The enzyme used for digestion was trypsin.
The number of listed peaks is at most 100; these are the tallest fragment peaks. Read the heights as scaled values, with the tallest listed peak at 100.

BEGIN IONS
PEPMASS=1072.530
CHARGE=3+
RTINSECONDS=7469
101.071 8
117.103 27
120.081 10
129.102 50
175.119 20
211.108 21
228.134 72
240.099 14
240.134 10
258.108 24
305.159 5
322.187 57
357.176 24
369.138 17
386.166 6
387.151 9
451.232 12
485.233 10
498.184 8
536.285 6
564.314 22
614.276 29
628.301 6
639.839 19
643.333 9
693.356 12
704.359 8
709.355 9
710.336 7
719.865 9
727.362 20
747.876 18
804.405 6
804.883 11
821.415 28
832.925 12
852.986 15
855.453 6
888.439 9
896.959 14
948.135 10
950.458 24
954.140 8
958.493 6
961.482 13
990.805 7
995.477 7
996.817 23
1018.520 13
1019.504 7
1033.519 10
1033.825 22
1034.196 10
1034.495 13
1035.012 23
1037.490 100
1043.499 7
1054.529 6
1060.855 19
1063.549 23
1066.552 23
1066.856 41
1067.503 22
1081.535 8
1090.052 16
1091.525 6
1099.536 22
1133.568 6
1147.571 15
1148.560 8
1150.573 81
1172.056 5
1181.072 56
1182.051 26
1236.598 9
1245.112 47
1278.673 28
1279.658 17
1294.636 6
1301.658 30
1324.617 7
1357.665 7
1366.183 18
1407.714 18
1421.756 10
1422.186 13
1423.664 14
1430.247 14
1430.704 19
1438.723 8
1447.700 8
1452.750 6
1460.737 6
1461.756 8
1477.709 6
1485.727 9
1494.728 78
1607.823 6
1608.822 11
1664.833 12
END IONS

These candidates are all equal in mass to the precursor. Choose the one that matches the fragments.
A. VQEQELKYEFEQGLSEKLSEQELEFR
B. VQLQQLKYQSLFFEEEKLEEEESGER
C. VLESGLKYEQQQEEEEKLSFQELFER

Answer: A
Compare the matched b and y ions: 41 for A, 3 for B and 6 for C.

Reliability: very strong, 99%
Labelled peaks: 175.12 = y1, 322.19 = y2, 451.23 = y3, 564.31 = y4, 693.36 = y5, 821.42 = y6, 950.46 = y7, 1037.49 = y8, 1150.57 = y9, 1278.67 = y10, 639.84 = y10 2+, 1407.71 = y11, 704.36 = y11 2+, 1494.73 = y12, 747.88 = y12 2+, 1607.82 = y13, 1664.83 = y14, 832.93 = y14 2+, 896.96 = y15 2+, 961.48 = y16 2+, 1035.01 = y17 2+, 1099.54 = y18 2+, 1181.07 = y19 2+, 1245.11 = y20 2+, 1301.66 = y21 2+, 1366.18 = y22 2+, 996.82 = y24 3+, 228.13 = b2, 357.18 = b3, 485.23 = b4, 614.28 = b5, 727.36 = b6, 855.45 = b7, 1018.52 = b8, 1147.57 = b9, 1294.64 = b10, 1423.66 = b11, 804.88 = b13 2+, 1033.52 = b17 2+, 1090.05 = b18 2+, 1133.57 = b19 2+, 1447.70 = b24 2+, 305.16 = y2-NH3, 1477.71 = y12-NH3, 888.44 = y15-NH3 2+, 1172.06 = y19-H2O 2+, 1236.60 = y20-NH3 2+, 1357.67 = y22-NH3 2+, 1485.73 = y24-H2O 2+, 211.11 = b2-NH3, 709.36 = b6-H2O, 710.34 = b6-NH3, 1081.54 = b18-NH3 2+, 1066.86 = parent-NH3 3+, 240.10 = QE-H2O internal, 258.11 = QE internal, 369.14 = EQE-H2O internal, 386.17 = QEQ internal, 387.15 = EQE internal, 101.07 = imm Q, 120.08 = imm F, 1608.82 = y13 13C